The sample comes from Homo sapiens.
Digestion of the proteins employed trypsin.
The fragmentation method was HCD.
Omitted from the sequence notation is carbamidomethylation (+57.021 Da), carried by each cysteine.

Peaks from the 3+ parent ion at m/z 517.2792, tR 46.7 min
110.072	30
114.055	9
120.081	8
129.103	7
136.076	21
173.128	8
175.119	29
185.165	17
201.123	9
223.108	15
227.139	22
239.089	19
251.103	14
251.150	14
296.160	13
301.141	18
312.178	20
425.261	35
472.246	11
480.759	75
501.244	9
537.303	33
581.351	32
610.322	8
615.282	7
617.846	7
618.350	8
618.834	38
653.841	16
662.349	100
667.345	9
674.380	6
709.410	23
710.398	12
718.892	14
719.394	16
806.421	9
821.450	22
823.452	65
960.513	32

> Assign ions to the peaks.
175.119 y1+ +R
312.178 y2+ +H
425.261 y3+ +I
581.351 y5+ +GV
709.410 y6+ +Q
823.452 y7+ +N
960.513 y8+ +H
480.759 y8++
537.303 y9++ +L
618.834 y10++ +Y
662.349 y11++ +S
718.892 y12++ +L
114.055 b1+ +[+42.0106]-A
227.139 b2+ +L
806.421 y7-NH3+
472.246 y8-NH3++
610.322 y10-NH3++
653.841 y11-NH3++
296.160 b3-H2O+
173.128 LS-CO internal
201.123 LS internal
223.108 SY-CO internal
251.103 SY internal
251.150 LH internal
501.244 SYLH internal
110.072 imm H
136.076 imm Y
719.394 y12++ 13C

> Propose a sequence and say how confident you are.
#1 [+42.0106]-ALSYLHNQGVIHR (99%)

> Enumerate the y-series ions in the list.
y1, y2, y3, y5, y6, y7, y8, y9, y10, y11 and y12.

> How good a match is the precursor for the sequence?
m/z (calc) = 517.2793; error = -0.2 ppm.

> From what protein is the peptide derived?
Serine/threonine-protein kinase PAK 5 (PAK5, Q9P286), residues 555 to 567.

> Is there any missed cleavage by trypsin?
No missed sites.